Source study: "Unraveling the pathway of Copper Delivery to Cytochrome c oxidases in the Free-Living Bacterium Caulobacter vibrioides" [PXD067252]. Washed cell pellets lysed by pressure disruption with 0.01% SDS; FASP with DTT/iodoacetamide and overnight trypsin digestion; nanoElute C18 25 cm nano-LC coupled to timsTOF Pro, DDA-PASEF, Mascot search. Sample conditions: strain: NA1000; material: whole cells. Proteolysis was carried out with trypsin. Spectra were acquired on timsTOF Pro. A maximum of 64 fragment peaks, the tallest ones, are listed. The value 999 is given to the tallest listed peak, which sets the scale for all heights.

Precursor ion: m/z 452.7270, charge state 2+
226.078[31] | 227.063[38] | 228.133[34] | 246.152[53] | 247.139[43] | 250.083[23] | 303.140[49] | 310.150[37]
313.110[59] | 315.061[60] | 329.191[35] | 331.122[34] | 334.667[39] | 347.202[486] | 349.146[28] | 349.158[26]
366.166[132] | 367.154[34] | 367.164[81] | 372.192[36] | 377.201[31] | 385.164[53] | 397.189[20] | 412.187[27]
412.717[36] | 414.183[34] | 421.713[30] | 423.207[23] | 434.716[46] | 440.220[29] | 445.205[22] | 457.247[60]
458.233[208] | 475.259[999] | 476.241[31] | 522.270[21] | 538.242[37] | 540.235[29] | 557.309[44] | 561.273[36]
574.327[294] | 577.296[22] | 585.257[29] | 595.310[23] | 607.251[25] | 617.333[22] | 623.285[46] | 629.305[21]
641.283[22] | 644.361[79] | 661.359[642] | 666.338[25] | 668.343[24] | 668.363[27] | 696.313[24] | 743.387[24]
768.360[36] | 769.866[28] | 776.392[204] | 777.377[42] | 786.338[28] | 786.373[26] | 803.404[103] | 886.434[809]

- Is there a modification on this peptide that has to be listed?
  No modifications to list.

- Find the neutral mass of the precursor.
  903.439 Da. Working: subtract the proton mass 1.00728 from the m/z, then multiply by 2.

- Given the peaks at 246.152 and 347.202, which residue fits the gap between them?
  It works out to 101.050, which fits threonine (T) (residue mass 101.048).

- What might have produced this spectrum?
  {"QDSVQTAR": "confident, 99%"}

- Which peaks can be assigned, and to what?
  226.08 → b2-H2O
227.06 → b2-NH3
228.13 → internal VQ
246.15 → y2
313.11 → b3-H2O
329.19 → y3-H2O
331.12 → b3
347.20 → y3
457.25 → y4-H2O
458.23 → y4-NH3
475.26 → y4
540.24 → b5-H2O
574.33 → y5
641.28 → b6-H2O
661.36 → y6
776.39 → y7